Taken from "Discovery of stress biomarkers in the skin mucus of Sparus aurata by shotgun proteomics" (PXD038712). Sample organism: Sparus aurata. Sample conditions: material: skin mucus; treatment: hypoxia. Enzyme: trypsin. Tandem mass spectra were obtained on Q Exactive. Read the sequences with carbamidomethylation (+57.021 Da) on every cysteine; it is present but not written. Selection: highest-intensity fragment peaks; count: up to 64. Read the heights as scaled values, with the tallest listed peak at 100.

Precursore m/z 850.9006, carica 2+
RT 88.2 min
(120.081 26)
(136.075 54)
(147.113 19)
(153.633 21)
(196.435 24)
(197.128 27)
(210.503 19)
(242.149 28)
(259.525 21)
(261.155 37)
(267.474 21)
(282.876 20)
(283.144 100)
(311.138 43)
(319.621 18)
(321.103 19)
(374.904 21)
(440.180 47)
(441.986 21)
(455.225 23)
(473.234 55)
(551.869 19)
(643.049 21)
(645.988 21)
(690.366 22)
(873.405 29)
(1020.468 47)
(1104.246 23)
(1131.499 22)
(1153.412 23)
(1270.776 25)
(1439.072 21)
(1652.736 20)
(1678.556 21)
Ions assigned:
147.113	y1
261.155	y3
473.234	y5
873.405	y10
1020.468	y11
311.138	b2
440.180	b3
455.225	y5-H2O
1131.499	y12-NH3
283.144	a2
242.149	internal-IQ
120.081	F immonium
136.075	Y immonium
Candidate peptides:
1. YFEIQFSQGGAPDGGK	fairly confident, 90%
Formula: C77H109N19O25; Error: +1.4 ppm; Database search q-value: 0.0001; Observed mass: 1699.787 Da